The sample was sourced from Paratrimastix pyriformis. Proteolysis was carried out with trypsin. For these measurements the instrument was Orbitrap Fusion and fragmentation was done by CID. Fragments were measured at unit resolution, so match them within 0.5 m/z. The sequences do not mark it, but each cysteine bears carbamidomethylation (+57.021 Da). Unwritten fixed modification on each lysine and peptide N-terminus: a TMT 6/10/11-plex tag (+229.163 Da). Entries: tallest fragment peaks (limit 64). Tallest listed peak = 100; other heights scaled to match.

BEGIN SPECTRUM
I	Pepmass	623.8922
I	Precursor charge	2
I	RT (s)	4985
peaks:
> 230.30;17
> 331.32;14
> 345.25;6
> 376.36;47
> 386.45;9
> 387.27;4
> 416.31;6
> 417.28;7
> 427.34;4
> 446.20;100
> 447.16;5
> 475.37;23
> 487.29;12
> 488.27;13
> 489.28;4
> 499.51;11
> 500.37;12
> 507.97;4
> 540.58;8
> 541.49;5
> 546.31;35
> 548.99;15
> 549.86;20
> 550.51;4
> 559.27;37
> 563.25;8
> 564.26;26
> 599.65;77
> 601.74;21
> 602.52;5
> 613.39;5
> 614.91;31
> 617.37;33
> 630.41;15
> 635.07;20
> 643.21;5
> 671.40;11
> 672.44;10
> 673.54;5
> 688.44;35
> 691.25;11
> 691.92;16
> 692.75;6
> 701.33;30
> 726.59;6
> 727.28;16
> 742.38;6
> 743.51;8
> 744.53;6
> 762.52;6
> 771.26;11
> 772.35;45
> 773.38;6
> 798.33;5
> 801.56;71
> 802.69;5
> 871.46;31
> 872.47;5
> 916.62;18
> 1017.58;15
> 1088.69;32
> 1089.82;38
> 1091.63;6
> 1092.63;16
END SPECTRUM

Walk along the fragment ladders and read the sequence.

The precursor's neutral mass is 1245.770 Da, given m/z 623.8922 and charge 2+.

The y-ion series, read from the C-terminus, with a start of 19.018 (water plus a proton):
y1 376.36: +357.34 = K(+229.16)
y2 475.37: +99.01 = V
y3 546.31: +70.94 = A
y4 617.37: +71.06 = A
y5 688.44: +71.07 = A
y6 801.56: +113.12 = L/I
y7 916.62: +115.06 = D
How far from the last y ion to MH+? 330.16 = T with the terminal +229.16

b series read N-terminus first; origin at a proton (1.007):
b1 331.32: +330.31 = T with the terminal +229.16
b2 446.20: +114.88 = D
b3 559.27: +113.07 = L/I
b4 630.41: +71.14 = A
b5 701.33: +70.92 = A
b6 772.35: +71.02 = A
b7 871.46: +99.11 = V
(MH+ - H2O) less the final b ion: 357.31 = K(+229.16)

The matching sequence is TDLAAAVK, which has a calculated mass of 1245.770 Da. The ladders do not distinguish L from I.

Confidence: 99%
Ion assignments: b2 (446.20) | y6 (801.56) | y1 (376.36) | b6 (772.35) | b3 (559.27) | y5 (688.44) | y3 (546.31) | y4 (617.37) | precursor-H2O 2+ (614.91) | b7 (871.46) | b5 (701.33) | y2 (475.37) | y7 (916.62) | b4 (630.41) | b1 (331.32) | y5-NH3 (671.40) | b6 13C (773.38) | b2 13C (447.16) | b7 13C (872.47) | y6 13C (802.69)